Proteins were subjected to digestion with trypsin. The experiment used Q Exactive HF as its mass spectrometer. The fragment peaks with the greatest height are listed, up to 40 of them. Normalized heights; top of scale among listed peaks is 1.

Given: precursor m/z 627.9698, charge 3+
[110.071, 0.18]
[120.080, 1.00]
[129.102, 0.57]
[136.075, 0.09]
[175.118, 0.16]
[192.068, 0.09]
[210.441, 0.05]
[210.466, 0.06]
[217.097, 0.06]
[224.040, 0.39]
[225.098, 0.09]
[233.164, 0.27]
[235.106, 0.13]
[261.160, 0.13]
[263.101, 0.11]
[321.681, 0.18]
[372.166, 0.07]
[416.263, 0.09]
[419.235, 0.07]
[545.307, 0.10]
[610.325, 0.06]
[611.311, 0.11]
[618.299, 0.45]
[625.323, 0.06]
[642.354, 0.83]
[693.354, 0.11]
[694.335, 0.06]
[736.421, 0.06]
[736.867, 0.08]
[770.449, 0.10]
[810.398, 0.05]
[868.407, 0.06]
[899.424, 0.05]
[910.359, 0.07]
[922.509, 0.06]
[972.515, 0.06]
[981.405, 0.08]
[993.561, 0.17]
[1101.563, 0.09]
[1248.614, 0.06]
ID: FDFSHFEAMKPEQIR (confidence 0.99)
Mods: none
Chemical formula: C86H124N22O24S
Calculated mass: 1880.8880 Da
Precursor mass error: -0.2 ppm
Matched intensity: 56%
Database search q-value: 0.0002
Order not shown by the fragments: F1-D2, H5-F6, Q13-I14
Fragment assignments:
175.118,y1
416.263,y3
545.307,y4
642.354,y5
321.681,y5++
770.449,y6
972.515,y8
1101.563,y9
693.354,y11++
736.867,y12++
810.398,y13++
263.101,b2
910.359,b7
981.405,b8
625.323,y5-NH3
235.106,a2
225.098,internal SH
372.166,internal FSH
110.071,imm(H)
120.080,imm(F)